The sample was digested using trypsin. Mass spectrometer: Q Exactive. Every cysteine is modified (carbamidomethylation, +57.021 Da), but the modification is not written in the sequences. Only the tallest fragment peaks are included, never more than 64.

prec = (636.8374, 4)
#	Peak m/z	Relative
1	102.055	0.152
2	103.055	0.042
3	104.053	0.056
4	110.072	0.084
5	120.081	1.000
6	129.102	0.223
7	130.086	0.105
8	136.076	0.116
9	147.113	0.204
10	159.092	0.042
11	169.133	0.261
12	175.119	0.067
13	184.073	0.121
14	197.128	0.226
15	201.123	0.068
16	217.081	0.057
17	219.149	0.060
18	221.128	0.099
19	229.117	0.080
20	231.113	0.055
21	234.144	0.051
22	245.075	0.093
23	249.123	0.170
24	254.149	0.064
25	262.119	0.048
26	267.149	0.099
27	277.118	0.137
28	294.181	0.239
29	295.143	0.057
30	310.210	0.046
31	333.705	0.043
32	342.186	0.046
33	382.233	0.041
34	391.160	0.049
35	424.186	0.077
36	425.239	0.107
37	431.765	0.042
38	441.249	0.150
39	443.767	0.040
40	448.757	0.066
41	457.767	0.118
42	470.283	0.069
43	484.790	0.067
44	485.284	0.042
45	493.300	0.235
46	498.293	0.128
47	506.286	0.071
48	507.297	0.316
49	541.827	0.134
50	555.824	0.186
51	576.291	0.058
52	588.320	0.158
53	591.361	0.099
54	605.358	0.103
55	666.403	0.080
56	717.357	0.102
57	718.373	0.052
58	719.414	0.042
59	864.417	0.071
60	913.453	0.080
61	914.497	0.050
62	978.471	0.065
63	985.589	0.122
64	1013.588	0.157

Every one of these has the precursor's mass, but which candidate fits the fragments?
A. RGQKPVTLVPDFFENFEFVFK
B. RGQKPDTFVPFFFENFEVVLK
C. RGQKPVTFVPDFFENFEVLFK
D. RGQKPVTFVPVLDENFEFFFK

D, peptide RGQKPVTFVPVLDENFEFFFK. Matching the b and y ions to the spectrum gives 7 for A, 3 for B, 10 for C and 18 for D.

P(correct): 0.99
Peak assignments: 120.081: immonium F | 507.297: b9 2+ | 169.133: int(PV-CO) | 294.181: y2 | 197.128: int(PV) | 129.102: y1-H2O | 147.113: y1 | 555.824: b10 2+ | 249.123: int(TF) | 588.320: y4 | 1013.588: b9 | 102.055: immonium E | 441.249: y3 | 277.118: int(FE) | 498.293: b9-H2O 2+ | 985.589: a9 | 457.767: b8 2+ | 425.239: int(PVLD) | 130.086: y1-NH3 | 605.358: b11 2+ | 717.357: y5 | 267.149: int(FF-CO) | 221.128: y3 2+ | 245.075: int(DE) | 229.117: int(LD) | 666.403: b6 | 424.186: int(FEF) | 470.283: b4 | 201.123: int(VT) | 448.757: b8-H2O 2+ | 978.471: y7 | 295.143: int(FF) | 217.081: int(DE-CO) | 231.113: int(TF-H2O) | 914.497: b16 2+ | 391.160: int(ENF) | 262.119: int(NF) | 342.186: b3 | 310.210: int(PVL) | 333.705: b6 2+ | 719.414: b13 2+